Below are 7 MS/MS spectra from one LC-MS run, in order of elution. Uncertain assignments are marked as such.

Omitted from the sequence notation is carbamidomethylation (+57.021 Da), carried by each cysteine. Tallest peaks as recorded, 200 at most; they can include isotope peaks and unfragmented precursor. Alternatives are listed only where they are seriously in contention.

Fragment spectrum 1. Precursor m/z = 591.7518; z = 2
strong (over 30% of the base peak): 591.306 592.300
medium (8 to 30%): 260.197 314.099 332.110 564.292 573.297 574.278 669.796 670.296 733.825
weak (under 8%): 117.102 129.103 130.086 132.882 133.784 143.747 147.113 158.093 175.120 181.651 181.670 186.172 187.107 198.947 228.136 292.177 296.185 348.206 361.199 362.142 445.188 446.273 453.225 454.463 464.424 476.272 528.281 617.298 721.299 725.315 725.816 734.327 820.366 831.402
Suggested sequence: DVM(ox)VECEQR at M+1 (prob. 45%)
Annotation:
y1 175.120
y5 721.299
y6 820.366
b3 362.142
y1-NH3 158.093
a2 187.107

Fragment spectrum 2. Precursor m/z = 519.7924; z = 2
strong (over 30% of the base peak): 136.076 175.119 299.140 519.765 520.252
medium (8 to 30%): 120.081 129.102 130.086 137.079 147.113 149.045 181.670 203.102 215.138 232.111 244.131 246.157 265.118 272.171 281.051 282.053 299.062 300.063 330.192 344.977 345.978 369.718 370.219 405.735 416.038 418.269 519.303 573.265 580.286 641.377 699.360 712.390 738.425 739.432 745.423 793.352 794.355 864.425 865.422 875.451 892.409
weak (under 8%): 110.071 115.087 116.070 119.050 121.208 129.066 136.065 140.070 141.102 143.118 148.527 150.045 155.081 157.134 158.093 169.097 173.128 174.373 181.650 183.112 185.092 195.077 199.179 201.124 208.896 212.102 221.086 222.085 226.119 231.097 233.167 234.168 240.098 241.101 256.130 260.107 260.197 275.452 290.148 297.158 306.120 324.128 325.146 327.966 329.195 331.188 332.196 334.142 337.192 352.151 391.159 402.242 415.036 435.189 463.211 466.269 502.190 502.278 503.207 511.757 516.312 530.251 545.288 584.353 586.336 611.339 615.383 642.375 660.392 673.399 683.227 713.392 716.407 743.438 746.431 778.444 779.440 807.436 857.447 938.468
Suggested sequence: ADLPGAAIGPR at M+1 (prob. 85%)
Calculated monoisotopic mass: 1036.5665 Da | Matched intensity: 12% | Species: Mycobacterium tuberculosis | Order not shown by the fragments: A1-L3, A6-I8
Annotation:
y1 175.119
y2 272.171
y3 329.195
y6 584.353
y7 641.377
y8 738.425
y8^2 369.718
y1-NH3 158.093
y8^2+i 370.219
y7+i 642.375
y8+i 739.432

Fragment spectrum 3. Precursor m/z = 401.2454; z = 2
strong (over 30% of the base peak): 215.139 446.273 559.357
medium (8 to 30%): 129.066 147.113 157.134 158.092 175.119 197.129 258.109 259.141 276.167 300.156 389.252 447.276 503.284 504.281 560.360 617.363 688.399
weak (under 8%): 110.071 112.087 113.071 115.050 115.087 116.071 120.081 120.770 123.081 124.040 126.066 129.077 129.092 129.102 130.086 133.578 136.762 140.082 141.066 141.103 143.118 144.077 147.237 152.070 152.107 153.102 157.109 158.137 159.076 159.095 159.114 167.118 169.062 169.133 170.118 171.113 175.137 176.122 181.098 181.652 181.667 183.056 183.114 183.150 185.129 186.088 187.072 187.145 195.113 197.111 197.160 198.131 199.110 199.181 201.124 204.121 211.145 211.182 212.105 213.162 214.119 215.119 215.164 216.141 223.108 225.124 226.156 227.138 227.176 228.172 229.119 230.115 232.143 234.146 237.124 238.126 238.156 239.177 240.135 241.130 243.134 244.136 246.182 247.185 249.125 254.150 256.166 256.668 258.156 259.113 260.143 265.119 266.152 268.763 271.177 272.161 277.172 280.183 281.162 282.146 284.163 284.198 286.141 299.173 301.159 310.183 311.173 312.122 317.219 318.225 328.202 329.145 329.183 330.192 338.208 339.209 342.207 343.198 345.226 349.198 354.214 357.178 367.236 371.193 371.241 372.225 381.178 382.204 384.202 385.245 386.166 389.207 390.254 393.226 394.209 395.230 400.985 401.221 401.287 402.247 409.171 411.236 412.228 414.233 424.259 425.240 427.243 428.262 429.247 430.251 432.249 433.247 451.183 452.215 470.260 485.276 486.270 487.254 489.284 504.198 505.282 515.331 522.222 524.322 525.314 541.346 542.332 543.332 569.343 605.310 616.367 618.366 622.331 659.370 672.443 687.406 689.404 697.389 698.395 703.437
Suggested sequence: EILGLTR (prob. 90%)
Calculated monoisotopic mass: 800.4756 Da | Matched intensity: 56% | Order not shown by the fragments: none
Annotation:
y1 175.119
y2 276.167
y3 389.252
y4 446.273
y5 559.357
y5^2 280.183
y6 672.443
b2 243.134
y1-H2O 157.109
y1-NH3 158.092
y2-H2O 258.156
y2-NH3 259.141
y3-H2O 371.241
y3-NH3 372.225
y4-H2O 428.262
y4-NH3 429.247
y5-H2O 541.346
y5-NH3 542.332
y5-H2O^2 271.177
b2-H2O 225.124
b3-H2O 338.208
b4-H2O 395.230
a2 215.139
int(LG-CO) 143.118
int(LG) 171.113
int(IL-CO) 199.181
int(IL) 227.176
int(GLT-H2O) 254.150
int(GLT) 272.161
int(ILG) 284.198
int(LGLT) 385.245
immonium R-NH3 112.087
y1-NH3+i 159.095
y1+i 176.122
a2+i 216.141
b2+i 244.136
y2-NH3+i 260.143
y2+i 277.172
b3-H2O+i 339.209
y3+i 390.254
y4-NH3+i 430.251
y4+i 447.276
y5-NH3+i 543.332
y5+i 560.360

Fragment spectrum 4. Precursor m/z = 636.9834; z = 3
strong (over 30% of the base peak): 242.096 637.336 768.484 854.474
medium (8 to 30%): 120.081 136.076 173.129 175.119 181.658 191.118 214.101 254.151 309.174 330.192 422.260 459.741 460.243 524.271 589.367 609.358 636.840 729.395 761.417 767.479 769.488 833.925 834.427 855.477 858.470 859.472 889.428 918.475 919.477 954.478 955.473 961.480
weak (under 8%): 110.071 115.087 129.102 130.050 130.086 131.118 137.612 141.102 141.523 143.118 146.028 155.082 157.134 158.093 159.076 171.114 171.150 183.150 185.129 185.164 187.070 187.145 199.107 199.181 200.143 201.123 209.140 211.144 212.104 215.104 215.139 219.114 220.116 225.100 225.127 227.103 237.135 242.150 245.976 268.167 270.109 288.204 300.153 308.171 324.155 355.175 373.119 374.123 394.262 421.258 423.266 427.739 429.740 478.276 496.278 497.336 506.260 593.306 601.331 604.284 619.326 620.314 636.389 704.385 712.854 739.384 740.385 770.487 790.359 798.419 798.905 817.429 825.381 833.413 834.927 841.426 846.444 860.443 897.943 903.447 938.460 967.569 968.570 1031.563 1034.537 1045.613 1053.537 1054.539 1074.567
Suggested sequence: HVIQCEGPEPGDSLTLR at M+1 (prob. 90%)
Calculated monoisotopic mass: 1906.9207 Da | Matched intensity: 11% | Species: Mycobacterium tuberculosis | Order not shown by the fragments: H1-V2, I3-Q4, C5-E9, S13-T15
Annotation:
y1 175.119
y2 288.204
y5 589.367
y6 704.385
y7 761.417
y8 858.470
y8^2 429.740
b2 237.135
b4 478.276
y1-NH3 158.093
a2 209.140
immonium H 110.071
y8+i 859.472

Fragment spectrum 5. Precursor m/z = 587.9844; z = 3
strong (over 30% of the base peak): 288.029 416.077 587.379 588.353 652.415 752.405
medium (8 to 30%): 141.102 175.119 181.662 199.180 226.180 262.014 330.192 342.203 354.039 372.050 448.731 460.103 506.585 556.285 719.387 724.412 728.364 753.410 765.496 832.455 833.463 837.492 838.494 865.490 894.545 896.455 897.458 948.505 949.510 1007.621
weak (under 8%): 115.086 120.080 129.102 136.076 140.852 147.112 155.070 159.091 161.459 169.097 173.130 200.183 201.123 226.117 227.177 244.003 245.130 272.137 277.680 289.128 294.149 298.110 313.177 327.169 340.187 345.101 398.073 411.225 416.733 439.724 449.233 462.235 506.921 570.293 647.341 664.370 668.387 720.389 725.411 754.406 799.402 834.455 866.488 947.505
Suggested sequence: DRGIGGPVIPASAYLM(ox)K at M+1 (prob. 99%)
Calculated monoisotopic mass: 1759.9291 Da | Matched intensity: 32% | Species: Mycobacterium tuberculosis | Order not shown by the fragments: D1-R2, G3-G6, S12-A13, Y14-L15
Annotation:
y1 147.112
y2 294.149
y4 570.293
y6 728.364
y7 799.402
y8 896.455
y8^2 448.731
b2 272.137
b6 556.285
b7^2 327.169
b8 752.405
b9 865.490
y1-H2O 129.102
y6-CH4SO 664.370
y8-CH4SO 832.455
y8-CH4SO^2 416.733
y8-H2O^2 439.724
a8 724.412
a9 837.492
immonium Y 136.076
y8^2+i 449.233
a8+i 725.411
b8+i 753.410
y8-CH4SO+i 833.463
a9+i 838.494
b9+i 866.488
y8+i 897.458

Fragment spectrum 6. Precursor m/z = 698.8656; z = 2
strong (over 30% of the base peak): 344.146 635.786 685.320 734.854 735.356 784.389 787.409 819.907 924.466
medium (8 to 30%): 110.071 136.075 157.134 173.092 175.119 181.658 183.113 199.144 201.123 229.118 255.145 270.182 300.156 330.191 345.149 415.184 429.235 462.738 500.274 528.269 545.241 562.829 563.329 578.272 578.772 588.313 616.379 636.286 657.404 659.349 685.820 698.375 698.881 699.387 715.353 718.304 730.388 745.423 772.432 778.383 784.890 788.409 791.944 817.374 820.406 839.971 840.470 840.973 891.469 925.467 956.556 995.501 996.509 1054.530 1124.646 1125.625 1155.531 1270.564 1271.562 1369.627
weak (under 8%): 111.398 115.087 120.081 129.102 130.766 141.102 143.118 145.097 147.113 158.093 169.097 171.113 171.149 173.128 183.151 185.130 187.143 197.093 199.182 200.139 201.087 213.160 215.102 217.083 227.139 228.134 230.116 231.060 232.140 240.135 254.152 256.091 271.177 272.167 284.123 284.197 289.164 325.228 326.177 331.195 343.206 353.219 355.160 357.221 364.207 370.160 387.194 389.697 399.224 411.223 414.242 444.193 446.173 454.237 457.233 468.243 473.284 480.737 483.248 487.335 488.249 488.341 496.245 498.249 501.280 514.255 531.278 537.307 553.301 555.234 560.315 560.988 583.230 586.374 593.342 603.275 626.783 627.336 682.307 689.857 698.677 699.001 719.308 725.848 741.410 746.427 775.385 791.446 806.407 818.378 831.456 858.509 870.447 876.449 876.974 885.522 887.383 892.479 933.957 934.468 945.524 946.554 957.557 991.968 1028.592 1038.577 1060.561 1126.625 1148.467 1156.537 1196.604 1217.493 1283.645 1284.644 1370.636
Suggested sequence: ISAAYLNW(kyn)LADR (prob. 35%)
Annotation:
y1 175.119
y6 778.383
y6^2 389.697
y7 891.469
y8 1054.530
y10 1196.604
y11 1283.645
b2 201.123
y1-NH3 158.093
b2-H2O 183.113
b3-H2O 254.152
b5-H2O 488.249
a2 173.128
precursor-H2O^2 689.857
immonium Y 136.075
y7+i 892.479
y11+i 1284.644

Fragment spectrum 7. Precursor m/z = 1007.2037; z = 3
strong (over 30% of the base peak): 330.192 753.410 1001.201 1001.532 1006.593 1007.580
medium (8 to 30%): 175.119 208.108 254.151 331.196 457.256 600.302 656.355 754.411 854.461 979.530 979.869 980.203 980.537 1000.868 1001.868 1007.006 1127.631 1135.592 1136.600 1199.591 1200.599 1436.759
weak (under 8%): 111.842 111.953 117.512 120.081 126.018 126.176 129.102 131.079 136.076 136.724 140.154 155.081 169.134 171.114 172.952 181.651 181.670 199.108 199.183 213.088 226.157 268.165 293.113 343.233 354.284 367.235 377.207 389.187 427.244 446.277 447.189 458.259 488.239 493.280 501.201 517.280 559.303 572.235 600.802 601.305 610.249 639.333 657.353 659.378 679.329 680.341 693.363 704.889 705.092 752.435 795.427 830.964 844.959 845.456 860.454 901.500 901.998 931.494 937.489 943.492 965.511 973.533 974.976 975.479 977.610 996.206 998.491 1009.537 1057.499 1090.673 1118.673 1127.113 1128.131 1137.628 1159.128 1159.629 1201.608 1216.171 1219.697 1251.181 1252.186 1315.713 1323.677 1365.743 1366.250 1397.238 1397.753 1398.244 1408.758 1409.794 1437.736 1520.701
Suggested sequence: QPYEALGGTRPGLIPGVIPTM(ox)TPPPGMVR at M+1 (prob. 90%)
Calculated monoisotopic mass: 3017.5831 Da | Matched intensity: 44% | Species: Mycobacterium tuberculosis | Order not shown by the fragments: Q1-P2, A5-L6, G7-R10, P11-I18, P19-M21, P25-V28
Annotation:
y1 175.119
y5 559.303
y6 656.355
y7 753.410
y7^2 377.207
y8 854.461
y11 1199.591
y11^2 600.302
y19^2 973.533
y23^2 1159.128
y25^2 1251.181
y26^2 1315.713
y27^2 1397.238
b3 389.187
y6-NH3 639.333
y9-CH4SO 937.489
y11-CH4SO 1135.592
b2-H2O 208.108
b4-NH3 501.201
b5-NH3 572.235
b13-NH3 1323.677
b14-NH3 1436.759
b16-H2O^2 795.427
b17-H2O^2 844.959
b18-H2O^2 901.500
precursor-H2O^3 1000.868
precursor-NH3^3 1001.201
int(PG) 155.081
int(LG) 171.114
int(PT) 199.108
int(PGV) 254.151
int(PGL) 268.165
int(YE) 293.113
int(IPGV) 367.235
int(PTM(ox)T) 447.189
immonium Y 136.076
y11^2+i 600.802
y11^2+2i 601.305
y6+i 657.353
y7+i 754.411
b17-H2O^2+i 845.456
b18-H2O^2+i 901.998
precursor-NH3^3+i 1001.532
precursor-NH3^3+2i 1001.868
y11-CH4SO+i 1136.600
y23^2+i 1159.629
y11+i 1200.599
y11+2i 1201.608

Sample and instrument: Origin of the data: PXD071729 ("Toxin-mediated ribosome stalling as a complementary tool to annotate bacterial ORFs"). Biological source: Mycobacterium tuberculosis H37Rv. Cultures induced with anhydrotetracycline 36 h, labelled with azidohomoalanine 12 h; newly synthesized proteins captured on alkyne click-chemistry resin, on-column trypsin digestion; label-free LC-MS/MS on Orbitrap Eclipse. The protein sample was treated with trypsin for digestion. The experiment used Orbitrap Eclipse as its mass spectrometer.